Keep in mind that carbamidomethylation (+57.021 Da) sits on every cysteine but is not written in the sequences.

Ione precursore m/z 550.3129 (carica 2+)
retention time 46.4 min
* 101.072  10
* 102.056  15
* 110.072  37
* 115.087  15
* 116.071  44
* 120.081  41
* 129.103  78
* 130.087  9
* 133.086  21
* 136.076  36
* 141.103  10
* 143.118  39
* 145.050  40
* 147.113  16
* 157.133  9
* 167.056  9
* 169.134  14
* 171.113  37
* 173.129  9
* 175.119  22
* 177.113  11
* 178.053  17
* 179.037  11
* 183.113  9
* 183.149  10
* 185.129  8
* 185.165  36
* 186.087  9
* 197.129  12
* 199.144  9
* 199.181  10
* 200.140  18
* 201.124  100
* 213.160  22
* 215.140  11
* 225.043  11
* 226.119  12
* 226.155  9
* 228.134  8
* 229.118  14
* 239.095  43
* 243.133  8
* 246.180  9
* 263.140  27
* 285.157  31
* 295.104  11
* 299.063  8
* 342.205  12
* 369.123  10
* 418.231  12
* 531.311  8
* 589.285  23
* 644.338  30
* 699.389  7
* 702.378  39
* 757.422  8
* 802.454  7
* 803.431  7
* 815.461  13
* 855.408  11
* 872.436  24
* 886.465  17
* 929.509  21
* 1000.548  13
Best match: VANLGNLGDKV
Conf.: 99%
Runners-up: none in contention
Modifications: none
Calculated monoisotopic mass: 1098.6033 Da
Explained intensity: 18%
Bonds covered: 7 of 10
Measured neutral mass: 1098.611 Da
Marked peaks: 246.180 y_2 | 418.231 y_4 | 531.311 y_5 | 702.378 y_7 | 815.461 y_8 | 929.509 y_9 | 1000.548 y_10 | 171.113 b_2 | 285.157 b_3 | 143.118 a_2

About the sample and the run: The protease used was trypsin. Instrument: Q Exactive (fragmentation by HCD).